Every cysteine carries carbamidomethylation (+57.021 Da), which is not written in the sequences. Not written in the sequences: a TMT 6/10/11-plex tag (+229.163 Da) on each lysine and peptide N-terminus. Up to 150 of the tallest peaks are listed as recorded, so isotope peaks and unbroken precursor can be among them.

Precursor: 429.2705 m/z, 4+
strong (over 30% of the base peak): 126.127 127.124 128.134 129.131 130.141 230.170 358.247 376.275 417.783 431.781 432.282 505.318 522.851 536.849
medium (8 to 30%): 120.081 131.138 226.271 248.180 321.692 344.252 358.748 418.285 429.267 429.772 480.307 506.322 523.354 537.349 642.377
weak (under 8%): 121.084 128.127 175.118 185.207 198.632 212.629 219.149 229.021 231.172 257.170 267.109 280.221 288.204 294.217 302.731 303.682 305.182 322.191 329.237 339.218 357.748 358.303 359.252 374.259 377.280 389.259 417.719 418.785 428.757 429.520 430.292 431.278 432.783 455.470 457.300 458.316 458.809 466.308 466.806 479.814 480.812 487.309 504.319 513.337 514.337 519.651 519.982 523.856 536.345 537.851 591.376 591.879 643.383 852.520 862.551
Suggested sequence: KQFPLHEK, probability 0.99
PTMs: only the fixed ones
Chemical formula: C72[13C]12H135N16[15N]3O18
Calculated monoisotopic mass: 1713.0546 Da
Share of listed intensity explained: 73%
Cleavages seen: 7 of 7
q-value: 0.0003
Neutral mass: 1713.053 Da
Peak annotations: 120.081 immonium F, 121.084 immonium F 13C, 126.127 reporter, 127.124 reporter, 128.127 reporter, 128.134 reporter, 129.131 reporter, 130.141 reporter, 131.138 reporter, 230.170 tag ion, 231.172 tag ion 13C, 267.109 internal HE, 294.217 b1²⁺, 321.692 y3²⁺, 322.191 y3²⁺ 13C, 358.247 b2²⁺, 358.748 b2²⁺ 13C, 359.252 b2²⁺ 13C2, 376.275 y1, 377.280 y1 13C, 429.267 precursor⁴⁺, 429.520 precursor⁴⁺ 13C, 429.772 precursor⁴⁺ 13C2, 431.781 b3²⁺, 432.282 b3²⁺ 13C, 432.783 b3²⁺ 13C2, 480.307 b4²⁺, 480.812 b4²⁺ 13C, 487.309 y2-H2O, 505.318 y2, 506.322 y2 13C, 536.849 b5²⁺, 537.349 b5²⁺ 13C, 537.851 b5²⁺ 13C2, 642.377 y3, 643.383 y3 13C, 852.520 y5, 862.551 b3

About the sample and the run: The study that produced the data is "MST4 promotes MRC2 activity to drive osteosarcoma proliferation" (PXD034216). Organism(s): Homo sapiens. Sample conditions: strain: SaOS-2; material: osteosarcoma cells; tmt mix: MST4 overexpression and empty vector control, three replicates each. Digestion was done with trypsin. Which instrument and fragmentation? Orbitrap Fusion and HCD.